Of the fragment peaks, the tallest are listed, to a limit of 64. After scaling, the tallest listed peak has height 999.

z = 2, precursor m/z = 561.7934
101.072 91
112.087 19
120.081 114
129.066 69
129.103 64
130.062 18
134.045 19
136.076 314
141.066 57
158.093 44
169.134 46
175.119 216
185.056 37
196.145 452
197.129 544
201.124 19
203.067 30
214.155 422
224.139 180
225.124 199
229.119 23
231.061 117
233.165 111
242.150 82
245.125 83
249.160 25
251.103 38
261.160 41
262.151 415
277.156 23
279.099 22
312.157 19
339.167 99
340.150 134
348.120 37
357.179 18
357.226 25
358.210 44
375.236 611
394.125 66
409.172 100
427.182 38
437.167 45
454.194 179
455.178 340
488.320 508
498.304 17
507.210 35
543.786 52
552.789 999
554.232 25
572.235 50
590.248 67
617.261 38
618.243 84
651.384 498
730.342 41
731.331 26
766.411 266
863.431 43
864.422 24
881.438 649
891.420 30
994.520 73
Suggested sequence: QLDDYLLSR
Confidence: secure
PTMs: none | Formula: C49H79N13O17 | Explained intensity: 77% | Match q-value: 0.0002 | Organism: Marchantia polymorpha | Neutral mass: 1121.572 Da
Peak identities:
y1 +R	175.119
y2 +S	262.151
y3 +L	375.236
y4 +L	488.320
y5 +Y	651.384
y6 +D	766.411
y7 +D	881.438
y8 +L	994.520
b2 +QL	242.150
b3 +D	357.179
y1-17	158.093
y2-17	245.125
y3-18	357.226
y3-17	358.210
y7-18	863.431
b2-18	224.139
b2-17	225.124
b3-18	339.167
b3-17	340.150
b4-18	454.194
b4-17	455.178
b5-18	617.261
b5-17	618.243
b6-18	730.342
b6-17	731.331
a1	101.072
a2	214.155
p-18^2	552.789
LS internal	201.124
DD-28 internal	203.067
LD internal	229.119
DD internal	231.061
YL-28 internal	249.160
DY-28 internal	251.103
YL internal	277.156
DY internal	279.099
DDY internal	394.125
LDDY internal	507.210
Imm-R-17	112.087
Imm-Y	136.076

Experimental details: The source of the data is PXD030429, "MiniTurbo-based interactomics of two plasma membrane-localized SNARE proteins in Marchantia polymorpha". Sample: Marchantia polymorpha. Proteolytic enzyme: trypsin. Spectra were recorded on Q Exactive using HCD fragmentation.